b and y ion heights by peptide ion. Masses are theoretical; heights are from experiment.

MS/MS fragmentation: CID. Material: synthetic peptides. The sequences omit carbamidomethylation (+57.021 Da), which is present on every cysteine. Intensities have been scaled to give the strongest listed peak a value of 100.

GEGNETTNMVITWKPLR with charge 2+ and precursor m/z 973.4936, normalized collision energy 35
288.203 1 y2
358.136 1 b4
385.256 37 y3
487.178 3 b5
513.351 32 y4
572.339 1 y9(2+)
588.226 2 b6
629.360 2 y10(2+)
689.274 4 b7
699.430 34 y5
730.408 11 y12(2+)
794.929 9 y13(2+)
800.478 100 y6
803.317 2 b8
829.896 1 b15(2+)
851.951 9 y14(2+)
880.462 45 y15(2+)
886.438 3 b16(2+)
913.562 73 y7
934.357 7 b9
1012.630 47 y8
1033.426 8 b10
1143.671 26 y9
1146.510 17 b11
1247.557 7 b12
1257.714 37 y10
1358.761 34 y11
1433.637 13 b13
1459.809 28 y12
1561.732 15 b14
1588.852 4 y13
1658.784 1 b15
1702.895 1 y14
1771.868 5 b16

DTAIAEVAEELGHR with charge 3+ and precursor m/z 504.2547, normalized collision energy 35
175.119 1 y1
185.103 1 y3(2+)
217.082 12 b2
241.645 1 y4(2+)
288.119 6 b3
306.167 1 y5(2+)
312.178 1 y2
369.199 3 y3
370.688 1 y6(2+)
401.203 8 b4
406.206 2 y7(2+)
455.741 3 y8(2+)
472.240 3 b5
482.283 2 y4
520.262 9 y9(2+)
555.781 100 y10(2+)
601.283 1 b6
611.326 2 y5
612.323 57 y11(2+)
647.841 94 y12(2+)
668.823 1 b13(2+)
698.365 1 y13(2+)
700.351 1 b7
740.369 1 y6
771.388 1 b8
811.406 1 y7
900.431 1 b9
910.474 1 y8
1029.474 1 b10
1039.517 1 y9
1142.558 1 b11

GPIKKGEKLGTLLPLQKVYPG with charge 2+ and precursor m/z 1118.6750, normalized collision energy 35
336.155 1 y3
396.261 1 b4
435.224 1 y4
504.814 1 b10(2+)
524.355 1 b5
555.338 1 b11(2+)
563.319 1 y5
564.345 1 y10(2+)
581.377 1 b6
643.379 1 y12(2+)
668.422 1 b13(2+)
691.377 1 y6
710.420 2 b7
716.948 1 b14(2+)
773.490 1 b15(2+)
804.461 1 y7
828.490 1 y15(2+)
837.519 3 b16(2+)
838.515 2 b8
901.514 9 y8
901.567 9 b17(2+)
921.048 1 y17(2+)
951.101 27 b18(2+)
951.599 27 b9
985.096 2 y18(2+)
1008.620 2 b10
1014.598 4 y9
1032.633 100 b19(2+)
1041.638 1 y19(2+)
1081.159 3 b20(2+)
1090.164 1 y20(2+)
1109.668 3 b11
1127.682 1 y10
1222.752 4 b12
1228.730 1 y11
1285.751 2 y12
1335.836 15 b13
1398.836 2 y13
1432.889 1 b14
1526.930 2 y14
1545.973 1 b15
1655.973 1 y15
1674.031 2 b16
1712.995 2 y16
1802.126 1 b17
1841.089 1 y17
1901.195 1 b18
1969.184 1 y18

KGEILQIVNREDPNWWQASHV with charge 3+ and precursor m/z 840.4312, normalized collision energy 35
255.145 2 y2
271.140 1 y5(2+)
271.171 1 b5(2+)
315.166 1 b3
342.177 2 y3
364.180 1 y6(2+)
413.214 3 y4
428.250 2 b4
441.276 1 b8(2+)
457.219 1 y7(2+)
498.298 1 b9(2+)
514.241 1 y8(2+)
541.273 5 y5
541.334 5 b5
562.767 1 y9(2+)
576.348 2 b10(2+)
620.281 1 y10(2+)
640.870 2 b11(2+)
669.393 2 b6
698.383 100 b12(2+)
727.352 10 y6
746.910 3 b13(2+)
762.853 3 y12(2+)
782.477 10 b7
803.931 5 b14(2+)
819.874 5 y13(2+)
869.408 6 y14(2+)
881.545 3 b8
896.971 12 b15(2+)
913.432 3 y7
925.950 8 y15(2+)
989.980 11 y16(2+)
990.010 11 b16(2+)
995.588 1 b9
1027.474 2 y8
1046.522 13 y17(2+)
1054.040 6 b17(2+)
1089.558 14 b18(2+)
1103.064 3 y18(2+)
1124.527 55 y9
1133.074 22 b19(2+)
1151.690 1 b10
1167.585 5 y19(2+)
1196.096 25 y20(2+)
1201.604 3 b20(2+)
1239.554 2 y10
1280.732 1 b11
1368.597 1 y11
1395.759 5 b12
1492.812 1 b13
1524.698 1 y12
1606.855 1 b14
1638.741 1 y13
1737.809 1 y14
1792.934 1 b15
1850.893 1 y15
1978.952 1 y16
1979.013 1 b16

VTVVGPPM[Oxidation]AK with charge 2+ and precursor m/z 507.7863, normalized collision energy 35
147.113 1 y1
201.123 6 b2
218.150 1 y2
280.149 1 y5(2+)
300.192 11 b3
308.660 1 y6(2+)
358.194 2 y7(2+)
365.185 1 y3
399.260 40 b4
407.728 26 y8(2+)
456.282 31 b5
458.252 4 y9(2+)
462.238 1 y4
553.334 1 b6
559.291 72 y5
616.312 100 y6
715.381 44 y7
797.423 1 b8
814.449 25 y8
868.460 2 b9
915.497 1 y9

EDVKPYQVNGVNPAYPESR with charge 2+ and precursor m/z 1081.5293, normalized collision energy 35
344.145 1 b3
472.240 2 b4
488.246 37 y4
537.267 1 b9(2+)
569.293 1 b5
602.291 1 y11(2+)
615.312 1 b11(2+)
651.310 7 y5
672.333 1 b12(2+)
722.347 2 y6
732.356 8 b6
756.378 1 b14(2+)
797.386 1 y14(2+)
819.400 31 y7
837.910 1 b15(2+)
860.415 3 b7
886.436 1 b16(2+)
933.442 15 y8
950.957 5 b17(2+)
994.473 1 b18(2+)
1032.511 5 y9
1073.526 16 b9
1089.532 100 y10
1203.575 1 y11
1229.616 1 b11
1302.644 1 y12
1343.659 1 b12
1430.702 1 y13
1674.812 4 b15
1818.913 1 y16